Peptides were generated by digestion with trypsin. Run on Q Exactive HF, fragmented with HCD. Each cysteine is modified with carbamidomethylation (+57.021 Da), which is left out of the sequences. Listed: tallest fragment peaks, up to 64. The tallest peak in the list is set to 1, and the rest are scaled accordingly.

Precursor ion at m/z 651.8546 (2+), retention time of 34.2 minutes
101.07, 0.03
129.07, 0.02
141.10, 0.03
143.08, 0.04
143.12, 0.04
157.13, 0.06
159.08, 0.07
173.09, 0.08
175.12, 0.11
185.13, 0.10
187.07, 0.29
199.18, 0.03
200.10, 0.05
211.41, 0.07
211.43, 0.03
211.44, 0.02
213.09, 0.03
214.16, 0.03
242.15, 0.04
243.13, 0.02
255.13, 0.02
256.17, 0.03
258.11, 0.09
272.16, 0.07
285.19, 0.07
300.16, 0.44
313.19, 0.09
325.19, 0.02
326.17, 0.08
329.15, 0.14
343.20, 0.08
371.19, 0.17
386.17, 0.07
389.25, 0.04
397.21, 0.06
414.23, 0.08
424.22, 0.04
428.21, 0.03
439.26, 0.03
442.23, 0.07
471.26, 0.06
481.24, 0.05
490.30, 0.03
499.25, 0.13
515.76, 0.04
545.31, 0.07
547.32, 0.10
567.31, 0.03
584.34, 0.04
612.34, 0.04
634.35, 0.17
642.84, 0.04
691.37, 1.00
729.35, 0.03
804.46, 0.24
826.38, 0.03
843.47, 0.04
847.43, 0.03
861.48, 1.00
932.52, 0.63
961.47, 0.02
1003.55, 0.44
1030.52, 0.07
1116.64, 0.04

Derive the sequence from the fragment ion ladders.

The precursor m/z of 651.8546 at charge 2+ translates to a neutral mass of 1301.695 Da.

The y-ion series, read from the C-terminus, with a start of 19.018 (water plus a proton):
y1 175.12: +156.10 = R
y3 389.25: +214.13 = perhaps L/I + T (order unknown)
y4 490.30: +101.05 = T
y5 547.32: +57.02 = G
y6 634.35: +87.03 = S
y7 691.37: +57.02 = G
y8 804.46: +113.09 = L/I
y9 861.48: +57.02 = G
y10 932.52: +71.04 = A
y11 1003.55: +71.03 = A
y12 1116.64: +113.09 = L/I
From the end of the y ladder to the whole peptide (MH+): 186.06 = perhaps W, or A + D, or E + G (order unknown)

Take a proton (1.007) as the start and read the b series from the N-terminus:
b ion 187.07: +186.06 = perhaps W, or A + D, or E + G (order unknown)
b ion 300.16: +113.09 = L/I
b ion 371.19: +71.03 = A
b ion 442.23: +71.04 = A
b ion 499.25: +57.02 = G
b ion 612.34: +113.09 = L/I

Reading, N- to C-terminus: [gap 186.06]LAAGLGSGT[gap 214.13]R (unresolved stretches are given as masses). Leu and Ile weigh the same, so both are written L.

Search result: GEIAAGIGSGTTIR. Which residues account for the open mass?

186.06 Da is GE, whose residues add up to 186.064.
214.13 Da is TI, whose residues add up to 214.132.
Calculated mass 1301.694 Da; observed 1301.695 Da.

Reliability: 0.99
Annotated peaks: internal AG-CO (101.07) | internal AG (129.07) | internal AA (143.08) | internal IA-CO (157.13) | a2 (159.08) | y1 (175.12) | internal IA (185.13) | b2 (187.07) | internal AAG (200.10) | internal AGI (242.15) | internal EI (243.13) | internal IAA (256.17) | a3 (272.16) | b3 (300.16) | internal IAAG (313.19) | a4 (343.20) | b4 (371.19) | y3 (389.25) | a5 (414.23) | b5-H2O (424.22) | b5 (442.23) | a6 (471.26) | b6-H2O (481.24) | y4 (490.30) | b6 (499.25) | y5 (547.32) | a7 (584.34) | b7 (612.34) | y6 (634.35) | prec-H2O^2 (642.84) | y7 (691.37) | y8 (804.46) | y9-H2O (843.47) | y9 (861.48) | y10 (932.52) | y11 (1003.55) | y12 (1116.64)